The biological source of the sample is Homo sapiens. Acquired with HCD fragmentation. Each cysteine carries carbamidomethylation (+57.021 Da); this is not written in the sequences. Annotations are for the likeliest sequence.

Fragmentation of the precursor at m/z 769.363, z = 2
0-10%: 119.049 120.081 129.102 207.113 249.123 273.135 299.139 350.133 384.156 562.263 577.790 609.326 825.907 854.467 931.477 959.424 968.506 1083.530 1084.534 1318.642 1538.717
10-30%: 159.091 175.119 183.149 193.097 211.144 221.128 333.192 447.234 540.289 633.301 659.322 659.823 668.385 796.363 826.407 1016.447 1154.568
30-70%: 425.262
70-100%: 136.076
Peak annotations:
ion	m/z
y1 +R	175.12
y3 +HL	425.26
y4 +D	540.29
y5 +K	668.39
y6 +W	854.47
y7 +N	968.51
y8 +D	1083.53
y9 +A	1154.57
y9^2	577.79
y10^2 +Y	659.32
b3 +GYY	384.16
a2	193.10
YAD internal	350.13
Y immonium	136.08
W immonium	159.09
y10^2 13C	659.82
y8 13C	1084.53
Assignment: GYYADNWKDHLR, 99%
Formula: C70H96N20O20
Protein match: Lipase member H (LIPH, Q8WWY8)
Protein positions: 296-307
Residues the ladder does not order: G1-Y2, H10-L11